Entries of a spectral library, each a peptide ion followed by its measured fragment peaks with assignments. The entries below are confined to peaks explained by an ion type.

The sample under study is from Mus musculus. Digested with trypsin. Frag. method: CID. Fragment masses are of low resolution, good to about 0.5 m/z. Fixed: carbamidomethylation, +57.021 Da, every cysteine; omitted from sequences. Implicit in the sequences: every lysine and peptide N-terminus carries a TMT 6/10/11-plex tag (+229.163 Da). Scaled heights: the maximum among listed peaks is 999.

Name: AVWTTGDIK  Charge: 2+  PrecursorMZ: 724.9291
* 301.13 (174) (b1+)
* 372.20 (63) (a2+)
* 376.17 (258) (y1+)
* 400.25 (265) (b2+)
* 489.38 (999) (y2+)
* 586.16 (245) (b3+)
* 661.20 (105) (y4+)
* 687.17 (121) (b4+)
* 715.77 (289) (precursor-H2O++)
* 762.19 (132) (y5+)
* 770.22 (39) (b5-H2O+)
* 788.16 (71) (b5+)
* 863.18 (304) (y6+)
* 960.27 (887) (b7+)
* 1049.35 (403) (y7+)
* 1050.34 (73) (y7+ isotope)
* 1073.30 (85) (b8+)
* 1148.42 (198) (y8+)
Certainty: firm, 99%